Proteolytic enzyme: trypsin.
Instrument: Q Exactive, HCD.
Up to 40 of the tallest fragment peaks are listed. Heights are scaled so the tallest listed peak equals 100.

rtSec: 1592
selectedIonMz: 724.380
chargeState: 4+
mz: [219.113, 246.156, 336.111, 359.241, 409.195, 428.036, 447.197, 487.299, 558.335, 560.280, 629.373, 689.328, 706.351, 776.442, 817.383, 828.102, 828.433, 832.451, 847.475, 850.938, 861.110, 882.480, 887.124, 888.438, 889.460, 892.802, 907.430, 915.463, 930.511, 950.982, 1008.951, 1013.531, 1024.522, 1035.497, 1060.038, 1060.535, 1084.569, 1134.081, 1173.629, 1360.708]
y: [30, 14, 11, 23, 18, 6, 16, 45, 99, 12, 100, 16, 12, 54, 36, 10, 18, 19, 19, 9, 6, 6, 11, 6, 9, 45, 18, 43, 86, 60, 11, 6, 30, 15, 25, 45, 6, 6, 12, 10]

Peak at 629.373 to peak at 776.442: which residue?
The step is 147.069; phenylalanine (F) has residue mass 147.068 and matches it.

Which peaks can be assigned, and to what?
246.156: y2
359.241: y3
487.299: y4
558.335: y5
629.373: y6
776.442: y7
847.475: y8
832.451: y15++
930.511: y17++
828.102: y22+++
892.802: y24+++
219.113: b2
907.430: b8
1035.497: b9
1024.522: b18++
1060.038: b19++
950.982: b17-H2O++
447.197: int PPHD
560.280: int PPHDI
689.328: int PPHDIE
828.433: y22+++ iso1
1060.535: b19++ iso1

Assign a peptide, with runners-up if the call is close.
  AFPPHDIEQPVFRPVTSEAFAAQLAR (99%)

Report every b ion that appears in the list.
b2, b8, b9, b18 and b19.

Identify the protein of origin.
ADP-ribosylglycohydrolase (CCNA_01939, A0A0H3C947), residues 25 to 50.

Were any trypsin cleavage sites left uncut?
Missed sites: 0.

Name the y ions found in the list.
y2, y3, y4, y5, y6, y7, y8, y15, y17, y22 and y24.